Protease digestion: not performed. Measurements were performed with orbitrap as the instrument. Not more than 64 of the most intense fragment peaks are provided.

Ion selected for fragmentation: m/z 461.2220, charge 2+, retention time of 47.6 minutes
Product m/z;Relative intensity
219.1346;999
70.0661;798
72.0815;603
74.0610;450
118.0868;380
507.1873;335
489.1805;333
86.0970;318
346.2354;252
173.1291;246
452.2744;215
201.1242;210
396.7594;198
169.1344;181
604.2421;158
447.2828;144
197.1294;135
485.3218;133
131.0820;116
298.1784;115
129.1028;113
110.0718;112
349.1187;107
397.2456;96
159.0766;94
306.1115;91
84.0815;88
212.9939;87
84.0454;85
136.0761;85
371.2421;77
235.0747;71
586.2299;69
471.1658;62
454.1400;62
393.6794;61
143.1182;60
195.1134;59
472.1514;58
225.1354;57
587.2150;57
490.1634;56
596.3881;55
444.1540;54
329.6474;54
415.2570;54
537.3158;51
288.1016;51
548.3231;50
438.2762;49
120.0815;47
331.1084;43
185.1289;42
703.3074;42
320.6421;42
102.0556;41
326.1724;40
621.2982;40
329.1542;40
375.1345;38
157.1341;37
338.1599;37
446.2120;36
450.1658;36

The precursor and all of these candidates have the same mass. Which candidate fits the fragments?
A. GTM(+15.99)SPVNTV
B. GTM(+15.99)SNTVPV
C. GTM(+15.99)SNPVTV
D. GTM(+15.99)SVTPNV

Result: C, GTM(+15.99)SNPVTV.

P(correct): 99%
Fragment assignments:
* 219.1346 = y(2)
* 70.0661 = imm. P
* 72.0815 = imm. V
* 74.0610 = imm. T
* 118.0868 = y(1)
* 507.1873 = b(5)
* 489.1805 = b(5)-H2O
* 201.1242 = y(2)-H2O
* 169.1344 = PV-CO internal
* 604.2421 = b(6)
* 197.1294 = PV internal
* 131.0820 = a(2)
* 298.1784 = PVT internal
* 349.1187 = M(+15.99)SN internal
* 397.2456 = y(4)-H2O
* 159.0766 = b(2)
* 306.1115 = b(3)
* 235.0747 = M(+15.99)S internal
* 586.2299 = b(6)-H2O
* 587.2150 = b(6)-NH3
* 490.1634 = b(5)-NH3
* 415.2570 = y(4)
* 288.1016 = b(3)-H2O
* 331.1084 = M(+15.99)SN-H2O internal
* 703.3074 = b(7)
* 375.1345 = b(4)-H2O
* 450.1658 = TM(+15.99)SN internal